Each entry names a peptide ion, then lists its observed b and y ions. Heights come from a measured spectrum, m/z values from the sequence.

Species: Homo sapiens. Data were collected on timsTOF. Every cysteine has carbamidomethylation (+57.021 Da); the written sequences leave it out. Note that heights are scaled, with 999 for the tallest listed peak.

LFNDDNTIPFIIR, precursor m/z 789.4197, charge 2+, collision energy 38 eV
mz=261.160 I=284 ann=b2
mz=288.203 I=172 ann=y2
mz=375.203 I=109 ann=b3
mz=401.287 I=242 ann=y3
mz=490.230 I=315 ann=b4
mz=548.355 I=169 ann=y4
mz=605.257 I=356 ann=b5
mz=645.408 I=999 ann=y5
mz=719.299 I=237 ann=b6
mz=758.492 I=398 ann=y6
mz=820.347 I=133 ann=b7
mz=859.540 I=122 ann=y7
mz=933.431 I=107 ann=b8
mz=973.583 I=148 ann=y8
mz=1088.610 I=88 ann=y9
mz=1203.637 I=224 ann=y10
mz=1317.680 I=297 ann=y11

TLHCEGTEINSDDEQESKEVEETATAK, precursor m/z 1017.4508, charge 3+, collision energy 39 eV
mz=352.198 I=906 ann=b3
mz=491.282 I=412 ann=y5
mz=512.229 I=937 ann=b4
mz=789.878 I=824 ann=y14^2
mz=799.340 I=566 ann=b7
mz=847.392 I=865 ann=y15^2
mz=928.383 I=618 ann=b8
mz=948.421 I=608 ann=y17^2
mz=977.479 I=402 ann=y9
mz=1101.958 I=639 ann=b19^2
mz=1155.510 I=93 ann=b10
mz=1192.606 I=741 ann=y11
mz=1205.541 I=999 ann=y22^2

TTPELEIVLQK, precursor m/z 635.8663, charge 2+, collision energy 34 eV
mz=388.255 I=518 ann=y3
mz=487.324 I=999 ann=y4
mz=600.408 I=611 ann=y5
mz=671.325 I=583 ann=b6
mz=729.451 I=953 ann=y6
mz=842.535 I=786 ann=y7
mz=971.577 I=166 ann=y8
mz=1068.630 I=333 ann=y9

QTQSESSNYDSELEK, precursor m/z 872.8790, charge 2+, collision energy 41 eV
mz=389.239 I=641 ann=y3
mz=574.247 I=852 ann=b5
mz=605.314 I=862 ann=y5
mz=661.279 I=799 ann=b6
mz=720.341 I=778 ann=y6
mz=883.404 I=610 ann=y7
mz=997.447 I=442 ann=y8
mz=1084.479 I=494 ann=y9
mz=1140.444 I=999 ann=b10
mz=1171.511 I=379 ann=y10
mz=1387.586 I=126 ann=y12

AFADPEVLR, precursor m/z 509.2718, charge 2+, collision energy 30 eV
mz=219.113 I=153 ann=b2
mz=288.203 I=97 ann=y2
mz=387.271 I=254 ann=y3
mz=405.177 I=103 ann=b4
mz=516.314 I=296 ann=y4
mz=613.367 I=999 ann=y5
mz=728.394 I=534 ann=y6
mz=799.431 I=680 ann=y7
mz=946.499 I=56 ann=y8

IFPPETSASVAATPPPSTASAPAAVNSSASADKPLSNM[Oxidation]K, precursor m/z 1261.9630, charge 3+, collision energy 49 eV
mz=584.308 I=768 ann=b5
mz=685.354 I=245 ann=b6
mz=705.360 I=168 ann=y6
mz=772.388 I=433 ann=b7
mz=843.425 I=356 ann=b8
mz=930.457 I=398 ann=b9
mz=981.483 I=328 ann=y20^2
mz=1029.525 I=70 ann=b10
mz=1100.562 I=517 ann=b11
mz=1256.621 I=999 ann=y26^2
mz=1264.620 I=622 ann=y12
mz=1272.647 I=803 ann=b13

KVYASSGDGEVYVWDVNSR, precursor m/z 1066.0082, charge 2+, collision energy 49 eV
mz=391.234 I=999 ann=b3
mz=462.271 I=196 ann=b4
mz=475.262 I=617 ann=y4
mz=590.289 I=676 ann=y5
mz=776.369 I=401 ann=y6
mz=808.384 I=793 ann=b8
mz=875.437 I=529 ann=y7
mz=1038.500 I=362 ann=y8
mz=1093.516 I=529 ann=b11

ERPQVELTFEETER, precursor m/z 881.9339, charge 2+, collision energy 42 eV
mz=405.209 I=913 ann=y3
mz=534.252 I=964 ann=y4
mz=911.411 I=999 ann=y7
mz=1024.495 I=603 ann=y8
mz=1229.616 I=603 ann=b10